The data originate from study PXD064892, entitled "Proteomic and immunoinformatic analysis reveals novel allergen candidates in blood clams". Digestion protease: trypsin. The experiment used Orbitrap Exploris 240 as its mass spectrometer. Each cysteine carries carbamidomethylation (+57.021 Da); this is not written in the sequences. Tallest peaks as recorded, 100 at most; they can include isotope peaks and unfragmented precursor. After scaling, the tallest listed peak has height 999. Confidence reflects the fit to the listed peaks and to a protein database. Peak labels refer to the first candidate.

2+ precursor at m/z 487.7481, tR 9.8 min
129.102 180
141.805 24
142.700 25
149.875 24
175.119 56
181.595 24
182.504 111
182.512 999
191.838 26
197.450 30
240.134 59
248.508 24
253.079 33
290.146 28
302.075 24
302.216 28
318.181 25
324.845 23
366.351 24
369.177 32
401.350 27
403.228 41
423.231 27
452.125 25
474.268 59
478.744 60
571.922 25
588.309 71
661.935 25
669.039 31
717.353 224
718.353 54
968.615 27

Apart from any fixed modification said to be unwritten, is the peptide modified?
No modification to report.

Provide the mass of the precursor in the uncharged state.
Using (m/z − 1.00728) × 2, the mass is 973.482 Da.

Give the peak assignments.
y1 +R 175.119
y2 +D 290.146
y3 +L 403.228
y4 +A 474.268
y5 +N 588.309
y6 +E 717.353
y7++ +K 423.231
b2-H2O 240.134
b3-H2O 369.177
p-H2O++ 478.744
y6 isotope 718.353

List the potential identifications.
EKENALDR
Confidence: 99%

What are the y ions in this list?
y1, y2, y3, y4, y5, y6 and y7.